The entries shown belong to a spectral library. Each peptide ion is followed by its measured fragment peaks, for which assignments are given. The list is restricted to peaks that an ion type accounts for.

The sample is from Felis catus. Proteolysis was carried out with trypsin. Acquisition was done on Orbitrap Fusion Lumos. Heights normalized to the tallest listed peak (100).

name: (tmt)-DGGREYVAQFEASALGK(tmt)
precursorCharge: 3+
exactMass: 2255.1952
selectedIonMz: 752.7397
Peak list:
101.0707 3.5 (Imm-Q),
120.0806 16.6 (Imm-F),
136.0755 8.3 (Imm-Y),
200.1032 4.2 (int. AQ),
230.1700 34.2 (whole tag),
277.1183 5.5 (int. FE),
308.1738 2.9 (b4^2),
345.1971 14.3 (b1),
364.1841 2.9 (b5-17^2),
372.6953 8.5 (b5^2),
376.2756 26.3 (y1),
400.1900 3.1 (int. GGRE),
433.2970 85.1 (y2),
445.7142 3.7 (b6-17^2),
454.2259 7.1 (b6^2),
495.2494 5.2 (b7-17^2),
503.7615 8.7 (b7^2),
539.2799 20.2 (b8^2),
546.3809 61.1 (y3),
603.3087 67.1 (b9^2),
615.3403 3.4 (b4),
617.4178 40.3 (y4),
676.8428 31.3 (b10^2),
686.4345 3.8 (y5-18),
704.4490 59.7 (y5),
727.3627 48.3 (b5-17),
732.8551 4.8 (b11-17^2),
741.3641 100.0 (b11^2),
746.7358 21.2 (prec-18^3),
775.4863 61.0 (y6),
776.8824 53.6 (b12^2),
811.3940 23.2 (b13-18^2),
820.3979 58.3 (b13^2),
846.9104 23.1 (b14-18^2),
855.9169 27.4 (b14^2),
886.5213 4.7 (y7-18),
890.4191 21.3 (b6-17),
904.5284 30.9 (y7),
907.4520 3.3 (b6),
912.4583 11.9 (b15^2),
940.9675 7.4 (b16^2),
956.5070 25.7 (y16^2),
989.4875 16.5 (b7-17),
1006.5158 6.1 (b7),
1060.5249 12.8 (b8-17),
1077.5503 11.5 (b8),
1162.6244 4.6 (y9-17),
1177.6134 4.4 (a9),
1188.5834 6.3 (b9-17),
1205.6090 14.4 (b9),
1250.6896 7.4 (y10),
1352.6793 3.5 (b10),
1453.7316 5.1 (a11),
1481.7157 7.2 (b11)
Reliability: firm

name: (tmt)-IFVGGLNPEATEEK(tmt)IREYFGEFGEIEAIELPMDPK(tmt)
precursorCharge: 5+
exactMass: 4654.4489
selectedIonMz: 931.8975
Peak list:
102.0547 3.2 (Imm-E),
120.0804 3.9 (Imm-F),
157.1337 2.3 (int. AI-28),
185.1278 2.7 (int. AI),
201.1050 2.2 (int. PM-28),
215.1388 2.5 (int. EI-28),
229.0998 1.6 (int. PM),
230.1697 10.3 (whole tag),
237.1676 1.6 (y2^2),
243.1335 6.1 (int. EI),
314.1702 2.7 (int. IEA),
315.2585 1.4 (a1),
343.2538 4.2 (b1),
344.1272 7.5 (int. PMD),
376.2752 6.1 (y1),
408.7276 9.5 (y5^2),
462.3228 1.5 (a2),
465.2702 3.0 (y6^2),
473.3282 79.6 (y2),
490.3233 3.9 (b2),
588.3550 5.7 (y3),
589.3905 3.5 (b3),
646.4131 1.4 (b4),
703.4348 9.5 (b5),
719.3964 5.8 (y4),
816.4478 38.6 (y5),
816.5193 3.8 (b6),
929.5368 3.7 (y6),
946.8401 9.5 (b21^3),
995.8657 3.8 (b22^3),
1014.8667 4.0 (b23^3),
1015.2032 12.7 (b23^3 M+1),
1057.8839 38.2 (b24^3),
1058.2188 100.0 (b24^3 M+1),
1095.5789 10.0 (b25^3),
1138.5936 24.8 (b26^3),
1138.9281 71.1 (b26^3 M+1),
1162.2740 19.1 (b27^3),
1162.6066 58.9 (b27^3 M+1),
1171.6558 2.0 (y8),
1199.9684 2.2 (b28^3),
1242.9789 7.8 (b29^3),
1243.3162 28.1 (b29^3 M+1),
1586.8317 4.6 (b13)
Reliability: firm

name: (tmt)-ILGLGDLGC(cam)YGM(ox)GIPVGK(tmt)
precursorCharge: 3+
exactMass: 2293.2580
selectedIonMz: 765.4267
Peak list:
133.0427 4.3 (Imm-C(cam)),
136.0753 13.3 (Imm-Y),
169.1332 4.6 (int. PV-28),
197.1286 2.9 (int. PV),
205.0638 5.9 (int. GM(ox)),
230.1696 18.9 (whole tag),
262.0838 4.0 (int. GM(ox)G),
315.2132 6.4 (y4^2),
343.2541 9.0 (b1),
376.2755 21.1 (y1),
433.2969 26.6 (y2),
456.3380 3.1 (b2),
513.3587 7.0 (b3),
532.3650 11.5 (y3),
598.4454 3.3 (a4),
626.4410 8.9 (b4),
629.4176 100.0 (y4),
683.4625 4.4 (b5),
798.4909 31.6 (b6),
911.5762 8.7 (b7),
968.5963 10.4 (b8),
1100.6375 3.9 (a9),
1128.6260 18.4 (b9),
1291.6956 4.9 (b10),
1348.7042 6.4 (b11)
Reliability: firm

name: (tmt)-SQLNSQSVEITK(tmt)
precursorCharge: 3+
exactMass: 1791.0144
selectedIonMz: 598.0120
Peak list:
101.0710 8.1 (Imm-Q),
230.1701 100.0 (whole tag),
376.2764 60.7 (y1),
445.2613 21.5 (b2),
459.3127 12.7 (y2-18),
477.3237 81.9 (y2),
558.3439 37.5 (b3),
572.3986 13.2 (y3-18),
590.4081 39.2 (y3),
672.3873 46.2 (b4),
701.4421 17.1 (y4-18),
719.4506 64.9 (y4),
741.4094 13.3 (b5-18),
759.4175 19.9 (b5),
887.4826 25.7 (b6),
905.5524 17.9 (y6),
956.5019 27.2 (b7-18),
1202.6229 12.2 (b9)
Reliability: firm

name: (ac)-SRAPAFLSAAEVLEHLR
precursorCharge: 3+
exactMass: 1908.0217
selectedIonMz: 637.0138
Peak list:
102.0549 13.4 (a1),
110.0711 41.5 (Imm-H),
120.0805 83.2 (Imm-F),
175.1184 19.9 (y1),
425.2616 25.8 (y3),
427.7303 33.6 (b8-18^2),
525.2767 35.8 (b5),
554.3018 27.1 (y4),
644.3494 18.9 (a6),
667.3897 23.6 (y5),
672.3480 100.0 (b6),
766.4547 38.0 (y6),
785.4314 23.8 (b7),
854.4515 26.6 (b8-18),
872.4693 19.5 (b8),
895.4973 28.6 (y7),
943.4995 19.9 (b9),
966.5309 51.5 (y8),
1124.5980 22.8 (y10),
1384.7357 15.4 (y12)
Reliability: firm

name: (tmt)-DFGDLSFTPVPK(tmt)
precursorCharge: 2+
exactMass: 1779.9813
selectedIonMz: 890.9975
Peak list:
120.0804 10.4 (Imm-F),
230.1695 34.3 (whole tag),
317.2022 6.3 (a1),
345.1964 14.8 (b1),
376.2751 19.3 (y1),
464.2672 3.7 (a2),
473.3275 100.0 (y2),
492.2656 4.6 (b2),
549.2874 3.9 (b3),
664.3126 38.2 (b4),
669.4481 24.4 (y4),
749.4033 3.2 (a5),
770.4955 4.6 (y5),
777.3984 12.0 (b5),
836.4366 3.2 (a6),
846.4156 4.5 (b6-18),
864.4269 14.1 (b6),
881.9911 6.2 (prec-18^2),
983.5013 6.4 (a7),
993.4786 7.4 (b7-18),
1004.5939 8.9 (y7),
1011.4943 14.0 (b7),
1084.5416 5.3 (a8),
1094.5323 13.0 (b8-18),
1112.5420 24.0 (b8),
1117.6766 8.4 (y8),
1209.5964 3.5 (b9),
1280.6663 5.8 (a10),
1308.6648 12.2 (b10)
Reliability: firm